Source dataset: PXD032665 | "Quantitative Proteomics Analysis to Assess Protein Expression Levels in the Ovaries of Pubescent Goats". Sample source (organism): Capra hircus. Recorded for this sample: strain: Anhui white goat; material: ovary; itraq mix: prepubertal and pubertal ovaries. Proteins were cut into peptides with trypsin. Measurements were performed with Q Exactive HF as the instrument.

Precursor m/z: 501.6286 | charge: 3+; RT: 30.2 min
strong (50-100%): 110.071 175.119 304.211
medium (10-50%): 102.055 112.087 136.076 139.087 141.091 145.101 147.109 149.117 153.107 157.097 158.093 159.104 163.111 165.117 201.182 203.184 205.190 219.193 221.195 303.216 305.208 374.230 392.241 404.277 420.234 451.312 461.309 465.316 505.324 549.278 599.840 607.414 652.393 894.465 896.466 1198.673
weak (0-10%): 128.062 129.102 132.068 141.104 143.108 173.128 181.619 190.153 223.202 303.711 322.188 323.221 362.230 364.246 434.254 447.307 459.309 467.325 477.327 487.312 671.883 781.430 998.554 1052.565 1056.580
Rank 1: [+304.2054]-SLFEDK[+304.2054]R
Confidence: near certain
Modified residues: an iTRAQ 8-plex tag on the N-terminus and an iTRAQ 8-plex tag on K6; Chemical formula: C53[13C]14H111N17[15N]2O19; Theoretical neutral mass: 1501.8714 Da; Precursor error: -4.9 ppm; Bonds covered: 6 of 6; Species: Capra hircus; Measured neutral mass: 1501.864 Da; Residues the ladder does not order: none
Fragment assignments: 102.055 immonium E, 112.087 immonium R-NH3, 158.093 y1-NH3, 175.119 y1, 304.211 y2 2+, 364.246 a1, 392.241 b1, 477.327 a2, 487.312 b2-H2O, 505.324 b2, 607.414 y2, 652.393 b3, 781.430 b4, 896.466 b5, 998.554 y5